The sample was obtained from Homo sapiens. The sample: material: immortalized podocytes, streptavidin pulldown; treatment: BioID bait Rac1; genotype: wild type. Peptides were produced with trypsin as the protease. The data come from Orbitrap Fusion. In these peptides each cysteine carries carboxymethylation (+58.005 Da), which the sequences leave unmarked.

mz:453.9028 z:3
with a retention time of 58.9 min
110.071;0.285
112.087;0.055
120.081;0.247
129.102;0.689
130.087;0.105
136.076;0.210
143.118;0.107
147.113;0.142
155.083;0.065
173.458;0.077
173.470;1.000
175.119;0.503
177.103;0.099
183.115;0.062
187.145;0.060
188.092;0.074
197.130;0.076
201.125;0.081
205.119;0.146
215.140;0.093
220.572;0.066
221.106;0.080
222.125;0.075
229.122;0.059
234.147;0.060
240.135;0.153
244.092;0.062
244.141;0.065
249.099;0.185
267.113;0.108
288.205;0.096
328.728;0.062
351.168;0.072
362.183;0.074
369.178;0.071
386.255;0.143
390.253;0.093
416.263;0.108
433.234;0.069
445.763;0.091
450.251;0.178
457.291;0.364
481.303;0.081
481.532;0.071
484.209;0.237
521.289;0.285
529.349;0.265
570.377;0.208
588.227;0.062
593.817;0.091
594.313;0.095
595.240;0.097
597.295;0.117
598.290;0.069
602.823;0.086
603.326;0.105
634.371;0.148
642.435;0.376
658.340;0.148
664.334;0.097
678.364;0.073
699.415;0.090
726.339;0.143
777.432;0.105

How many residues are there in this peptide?
A total of 11 residues.

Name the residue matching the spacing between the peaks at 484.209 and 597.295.
The interval measures 113.086 and matches leucine or isoleucine (L/I), residue mass 113.084.

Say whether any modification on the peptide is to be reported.
Yes (cyclisation to pyroglutamate on the N-terminus and oxidation on M9).

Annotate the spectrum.
175.119 [y1], 457.291 [y4-CH4SO], 521.289 [y4], 484.209 [b4], 570.377 [y5-CH4SO], 450.251 [y3], 240.135 [b2], 634.371 [y5], 386.255 [y3-CH4SO], 726.339 [b6], 597.295 [b5], 699.415 [y6-CH4SO], 222.125 [b2-H2O], 351.168 [b3-H2O], 369.178 [b3], 112.087 [R-NH3 immonium]

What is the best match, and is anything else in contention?
(-17.03)-QKEDLELAM(+15.99)KR [99%]

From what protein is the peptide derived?
Serine/threonine-protein kinase 10 (STK10, O94804), residues 702 to 712.